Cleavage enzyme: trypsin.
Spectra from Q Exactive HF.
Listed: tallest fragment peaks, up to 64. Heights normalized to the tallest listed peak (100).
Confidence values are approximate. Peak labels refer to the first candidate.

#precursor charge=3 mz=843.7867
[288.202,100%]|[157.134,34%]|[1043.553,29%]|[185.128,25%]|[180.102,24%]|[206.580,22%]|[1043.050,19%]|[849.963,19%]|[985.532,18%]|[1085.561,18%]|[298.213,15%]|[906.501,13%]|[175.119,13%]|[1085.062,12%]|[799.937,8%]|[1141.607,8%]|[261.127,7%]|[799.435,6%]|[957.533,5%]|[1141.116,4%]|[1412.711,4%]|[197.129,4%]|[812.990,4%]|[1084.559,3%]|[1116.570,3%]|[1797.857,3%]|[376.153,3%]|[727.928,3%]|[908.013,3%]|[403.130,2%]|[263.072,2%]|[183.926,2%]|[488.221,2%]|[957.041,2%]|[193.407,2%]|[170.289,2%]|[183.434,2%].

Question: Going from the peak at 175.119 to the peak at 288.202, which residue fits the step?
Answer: The gap amounts to 113.083; the matching residue is leucine or isoleucine (L/I) at residue mass 113.084.

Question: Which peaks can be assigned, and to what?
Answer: y1 +R 175.12, y2 +I 288.20, y9 1085.56, y14++ 799.44, y15++ +T 849.96, y16++ +L 906.50, y18++ +GT 985.53, y19++ +D 1043.05, y20++ +M[+15.9949] 1116.57, b2 +AI 185.13, b3 +L 298.21, a2 157.13, internal-PV 197.13, internal-LM[+15.9949] 261.13, internal-M[+15.9949]D 263.07, internal-LM[+15.9949]D 376.15, y14++ isotope 799.94, y19++ isotope 1043.55

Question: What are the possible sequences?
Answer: AILM[+15.9949]DGTLTGSLVRPPVYPEDIR
ID confidence: secure, 99%

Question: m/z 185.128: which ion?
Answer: Identity of m/z 185.128: b2 - the first 2 residues (AI), charge 1+.

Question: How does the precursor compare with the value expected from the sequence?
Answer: The theoretical m/z is 843.7842, which gives an error of +2.9 ppm.

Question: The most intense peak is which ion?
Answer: m/z 288.202 is assigned as y2, that is, the last 2 residues (IR), charge 1+.